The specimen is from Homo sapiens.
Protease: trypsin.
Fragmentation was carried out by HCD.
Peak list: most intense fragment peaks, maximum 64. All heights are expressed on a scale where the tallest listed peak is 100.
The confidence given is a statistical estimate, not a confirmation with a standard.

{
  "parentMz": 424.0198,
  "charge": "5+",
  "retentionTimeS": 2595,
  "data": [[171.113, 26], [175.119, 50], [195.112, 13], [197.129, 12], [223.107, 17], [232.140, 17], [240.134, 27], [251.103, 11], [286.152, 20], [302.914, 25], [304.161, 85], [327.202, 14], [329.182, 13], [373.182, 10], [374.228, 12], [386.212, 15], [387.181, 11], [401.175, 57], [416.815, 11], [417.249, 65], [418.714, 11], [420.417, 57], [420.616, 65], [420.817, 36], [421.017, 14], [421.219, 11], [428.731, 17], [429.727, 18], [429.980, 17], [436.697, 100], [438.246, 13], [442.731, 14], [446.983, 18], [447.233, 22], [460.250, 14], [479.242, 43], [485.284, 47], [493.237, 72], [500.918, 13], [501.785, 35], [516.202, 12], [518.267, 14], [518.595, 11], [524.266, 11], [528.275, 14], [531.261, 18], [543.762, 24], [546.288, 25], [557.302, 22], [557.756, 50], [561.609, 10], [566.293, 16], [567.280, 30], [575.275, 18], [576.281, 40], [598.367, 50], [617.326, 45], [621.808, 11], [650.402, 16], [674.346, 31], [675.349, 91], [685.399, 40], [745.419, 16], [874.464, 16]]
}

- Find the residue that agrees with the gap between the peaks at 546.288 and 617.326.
  Gap 71.038: alanine (A), residue mass 71.037.

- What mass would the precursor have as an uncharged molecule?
  That works out to 2115.063 Da: (m/z − 1.00728) × 5.

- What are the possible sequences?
  DREDREALEKEKAEIER
P(correct): 99%

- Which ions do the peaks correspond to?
  175.119,y1
304.161,y2
417.249,y3
546.288,y4
617.326,y5
745.419,y6
874.464,y7
501.785,y8^2
401.175,b3
516.202,b4
436.697,b7^2
493.237,b8^2
557.756,b9^2
621.808,b10^2
524.266,b13^3
567.280,b14^3
286.152,y2-H2O
528.275,y4-H2O
428.731,y7-H2O^2
557.302,y9-H2O^2
373.182,a3
420.417,precursor-H2O^5
420.616,precursor-NH3^5
329.182,int. EKA
420.817,precursor-NH3^5 M+1
421.017,precursor-NH3^5 M+2
421.219,precursor-NH3^5 M+3

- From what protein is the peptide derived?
  Microfibrillar-associated protein 1 (MFAP1, P55081), residues 290 to 306.

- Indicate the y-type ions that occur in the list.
  y1, y2, y3, y4, y5, y6, y7 and y8.